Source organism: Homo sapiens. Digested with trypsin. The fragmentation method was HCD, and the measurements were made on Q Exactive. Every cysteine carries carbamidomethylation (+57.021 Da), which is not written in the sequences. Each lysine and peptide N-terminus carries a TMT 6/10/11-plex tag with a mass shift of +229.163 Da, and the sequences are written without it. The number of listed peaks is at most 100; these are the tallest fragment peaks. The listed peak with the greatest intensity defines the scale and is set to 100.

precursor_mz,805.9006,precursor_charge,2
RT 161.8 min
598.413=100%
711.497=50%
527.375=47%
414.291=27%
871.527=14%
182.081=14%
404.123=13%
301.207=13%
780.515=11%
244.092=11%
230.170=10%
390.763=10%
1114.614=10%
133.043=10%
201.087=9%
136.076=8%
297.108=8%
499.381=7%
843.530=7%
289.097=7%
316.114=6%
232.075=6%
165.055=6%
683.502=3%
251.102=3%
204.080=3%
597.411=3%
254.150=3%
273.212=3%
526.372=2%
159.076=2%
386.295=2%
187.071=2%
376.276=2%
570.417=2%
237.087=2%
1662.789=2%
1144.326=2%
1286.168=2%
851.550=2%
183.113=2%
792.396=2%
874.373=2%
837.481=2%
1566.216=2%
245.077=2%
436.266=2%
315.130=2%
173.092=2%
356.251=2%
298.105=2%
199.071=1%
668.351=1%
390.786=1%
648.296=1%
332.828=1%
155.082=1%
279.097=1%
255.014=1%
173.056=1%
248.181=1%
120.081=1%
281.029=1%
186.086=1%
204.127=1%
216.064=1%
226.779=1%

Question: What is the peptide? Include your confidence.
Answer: ALLAICAGDAEDY
Chance of being right: 0.99

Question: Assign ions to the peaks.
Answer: 133.043 (Imm-C(cam)); 136.076 (Imm-Y); 159.076 (internal DA-CO); 173.056 (internal GD); 173.092 (internal AE-CO); 182.081 (y1); 187.071 (internal DA); 201.087 (internal AE); 204.080 (internal CA-CO); 230.170 (tag ion); 232.075 (internal CA); 244.092 (internal AGD); 245.077 (internal ED); 273.212 (a1); 279.097 (y2-H2O); 289.097 (internal CAG); 297.108 (y2); 298.105 (internal DAE-H2O); 301.207 (b1); 315.130 (internal AGDA); 316.114 (internal DAE); 386.295 (a2); 404.123 (internal CAGD); 414.291 (b2); 499.381 (a3); 527.375 (b3); 570.417 (a4); 598.413 (b4); 683.502 (a5); 711.497 (b5); 843.530 (a6); 871.527 (b6); 1114.614 (b9)